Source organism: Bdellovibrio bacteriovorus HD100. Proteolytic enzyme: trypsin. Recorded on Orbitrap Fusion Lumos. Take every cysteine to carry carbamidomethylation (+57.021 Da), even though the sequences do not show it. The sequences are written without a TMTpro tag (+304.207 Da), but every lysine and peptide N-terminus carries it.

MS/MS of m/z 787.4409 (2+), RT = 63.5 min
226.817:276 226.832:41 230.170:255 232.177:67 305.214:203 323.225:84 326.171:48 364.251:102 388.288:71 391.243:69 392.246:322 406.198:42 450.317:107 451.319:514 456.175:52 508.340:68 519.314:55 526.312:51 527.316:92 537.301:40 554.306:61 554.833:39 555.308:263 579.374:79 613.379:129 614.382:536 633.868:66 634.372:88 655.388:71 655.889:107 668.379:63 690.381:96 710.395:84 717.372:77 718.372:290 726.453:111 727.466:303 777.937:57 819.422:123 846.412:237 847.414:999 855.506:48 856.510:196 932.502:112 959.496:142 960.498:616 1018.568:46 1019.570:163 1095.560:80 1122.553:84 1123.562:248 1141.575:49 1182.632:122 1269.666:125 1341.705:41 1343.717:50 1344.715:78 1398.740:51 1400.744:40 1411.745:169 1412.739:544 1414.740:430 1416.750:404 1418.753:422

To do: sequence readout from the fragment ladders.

The precursor is at m/z 787.4409, its charge is 2+, and its neutral mass is 1572.867 Da.

y series, read from the C-terminus, beginning at water plus a proton (19.018):
y1 451.319: +432.301 = K(+304.21)
y2 614.382: +163.063 = Y
y3 727.466: +113.084 = L/I
y4 856.510: +129.044 = E
y5 1019.570: +163.060 = Y
y6 1182.632: +163.062 = Y
From the last y ion up to MH+: 391.24 = S with the terminal +304.21

Take a proton (1.007) as the start and read the b series from the N-terminus:
b1 392.246: +391.239 = S with the terminal +304.21
b2 555.308: +163.062 = Y
b3 718.372: +163.064 = Y
b4 847.414: +129.042 = E
b5 960.498: +113.084 = L/I
b6 1123.562: +163.064 = Y
Remainder from the last b ion to MH+ minus water: 432.30 = K(+304.21)

Peptide: SYYEIYK | calculated mass: 1572.868 Da. Note that the steps do not separate L from I.

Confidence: 99%
Fragment ions: 305.214 [cleaved tag], 364.251 [a1], 392.246 [b1], 406.198 [int. YEI], 451.319 [y1], 456.175 [int. YYE], 527.316 [a2], 537.301 [b2-H2O], 555.308 [b2], 614.382 [y2], 690.381 [a3], 718.372 [b3], 727.466 [y3], 819.422 [a4], 847.414 [b4], 856.510 [y4], 932.502 [a5], 960.498 [b5], 1019.570 [y5], 1095.560 [a6], 1123.562 [b6], 1182.632 [y6]